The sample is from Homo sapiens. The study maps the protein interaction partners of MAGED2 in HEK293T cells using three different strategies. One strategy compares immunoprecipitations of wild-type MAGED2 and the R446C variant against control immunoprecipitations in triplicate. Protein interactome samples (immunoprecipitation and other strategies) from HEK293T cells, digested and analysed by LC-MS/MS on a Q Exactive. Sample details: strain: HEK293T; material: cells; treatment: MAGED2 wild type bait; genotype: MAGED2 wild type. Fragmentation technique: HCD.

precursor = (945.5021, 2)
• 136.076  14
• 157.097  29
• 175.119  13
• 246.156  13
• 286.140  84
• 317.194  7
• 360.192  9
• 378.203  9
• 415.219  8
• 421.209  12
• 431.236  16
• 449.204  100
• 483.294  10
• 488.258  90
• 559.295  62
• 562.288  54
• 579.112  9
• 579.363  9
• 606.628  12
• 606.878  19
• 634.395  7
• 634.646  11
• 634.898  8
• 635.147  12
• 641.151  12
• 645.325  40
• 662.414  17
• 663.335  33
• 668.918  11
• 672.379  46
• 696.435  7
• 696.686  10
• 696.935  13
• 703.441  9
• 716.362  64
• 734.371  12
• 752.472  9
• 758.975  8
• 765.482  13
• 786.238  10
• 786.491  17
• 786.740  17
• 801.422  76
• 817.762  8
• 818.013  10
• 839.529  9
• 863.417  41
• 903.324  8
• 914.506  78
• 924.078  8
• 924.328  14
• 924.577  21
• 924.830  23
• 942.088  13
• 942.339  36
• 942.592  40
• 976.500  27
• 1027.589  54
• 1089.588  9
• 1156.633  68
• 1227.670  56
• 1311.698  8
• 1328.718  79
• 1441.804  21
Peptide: (+43.01)-LEYLTAEILELAGNAAR, probability 0.99
Elemental formula: C83H136N22O28
Theoretical neutral mass: 1888.9894 Da
Precursor error: +0.1 ppm
Share of listed intensity explained: 74%
Backbone bonds with an ion: 16 of 16
Order not fixed by the main ion series: none
Peak assignments:
* 175.12 = y1
* 246.16 = y2
* 317.19 = y3
* 431.24 = y4
* 488.26 = y5
* 559.30 = y6
* 672.38 = y7
* 801.42 = y8
* 914.51 = y9
* 1027.59 = y10
* 1156.63 = y11
* 1227.67 = y12
* 1328.72 = y13
* 1441.80 = y14
* 157.10 = b1
* 286.14 = b2
* 449.20 = b3
* 562.29 = b4
* 663.34 = b5
* 734.37 = b6
* 863.42 = b7
* 976.50 = b8
* 1089.59 = b9
* 1311.70 = y13-NH3
* 645.33 = b5-H2O
* 716.36 = b6-H2O
* 421.21 = a3
* 360.19 = internal-YLT-H2O
* 378.20 = internal-YLT
* 415.22 = internal-LTAE
* 136.08 = imm Y